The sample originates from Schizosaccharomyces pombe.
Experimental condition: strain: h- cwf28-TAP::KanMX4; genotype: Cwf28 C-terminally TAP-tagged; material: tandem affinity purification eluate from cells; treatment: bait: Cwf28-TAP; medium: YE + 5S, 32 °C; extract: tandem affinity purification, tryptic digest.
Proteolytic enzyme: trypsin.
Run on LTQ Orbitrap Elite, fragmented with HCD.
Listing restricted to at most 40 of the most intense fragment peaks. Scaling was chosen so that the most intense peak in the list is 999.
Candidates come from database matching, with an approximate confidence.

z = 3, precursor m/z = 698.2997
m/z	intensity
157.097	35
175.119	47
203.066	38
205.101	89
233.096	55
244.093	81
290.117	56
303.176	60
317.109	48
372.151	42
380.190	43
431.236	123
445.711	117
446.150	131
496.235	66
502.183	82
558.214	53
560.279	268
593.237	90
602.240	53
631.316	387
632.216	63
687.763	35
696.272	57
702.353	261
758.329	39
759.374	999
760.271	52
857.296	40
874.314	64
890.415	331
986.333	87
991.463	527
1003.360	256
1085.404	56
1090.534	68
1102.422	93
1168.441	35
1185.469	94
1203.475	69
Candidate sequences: {"DSNEGEQNEVTMGAAEQQR": 0.99}
Mods: none
Formula: C80H129N27O37S
Bonds covered: 16 of 18
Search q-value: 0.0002
Precursor neutral mass: 2091.877 Da
Interpreted peaks:
175.119,y1
303.176,y2
431.236,y3
560.279,y4
631.316,y5
702.353,y6
759.374,y7
380.190,y7++
890.415,y8
445.711,y8++
991.463,y9
496.235,y9++
1090.534,y10
203.066,b2
317.109,b3
446.150,b4
632.216,b6
760.271,b7
874.314,b8
1003.360,b9
1102.422,b10
1203.475,b11
857.296,b8-NH3
986.333,b9-NH3
1085.404,b10-NH3
1185.469,b11-H2O
205.101,internal TM-CO
233.096,internal TM
244.093,internal NE
290.117,internal TMG
372.151,internal EQN